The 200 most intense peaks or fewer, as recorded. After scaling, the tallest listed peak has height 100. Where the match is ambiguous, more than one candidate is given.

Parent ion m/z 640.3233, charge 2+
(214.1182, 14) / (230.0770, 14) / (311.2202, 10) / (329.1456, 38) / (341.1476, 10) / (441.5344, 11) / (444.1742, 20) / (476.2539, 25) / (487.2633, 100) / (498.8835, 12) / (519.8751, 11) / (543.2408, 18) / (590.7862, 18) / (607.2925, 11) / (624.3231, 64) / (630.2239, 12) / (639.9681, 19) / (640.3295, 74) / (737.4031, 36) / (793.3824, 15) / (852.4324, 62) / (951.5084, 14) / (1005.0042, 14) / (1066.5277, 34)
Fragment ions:
y4 487.2633
y5 624.3231
y6 737.4031
y7 852.4324
y8 951.5084
y8^2+ 476.2539
y9 1066.5277
y10^2+ 590.7862
b2 214.1182
b3 329.1456
b5 543.2408
b7 793.3824
y5-NH3 607.2925
internal ND 230.0770
internal NDVD 444.1742
Proposed sequence: VNDVDIHPTNR, 0.99
Molecular formula: C53H86N18O19
Monoisotopic mass: 1278.6317 Da
Error: +0.3 ppm
Matched intensity: 73%
Cleavages seen: 7 of 10
From protein: Protein MAK11 (MAK11, P20484)
Location: 152-162
Taxon: Saccharomyces cerevisiae
Measured neutral mass: 1278.632 Da

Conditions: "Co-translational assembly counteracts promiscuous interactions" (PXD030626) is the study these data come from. The material is from Saccharomyces cerevisiae. Sample conditions: material: affinity pull-down eluate. The enzyme used for digestion was trypsin. Data acquired on Orbitrap Fusion Lumos. Charge deconvolution was applied to those fragments whose charge was readable.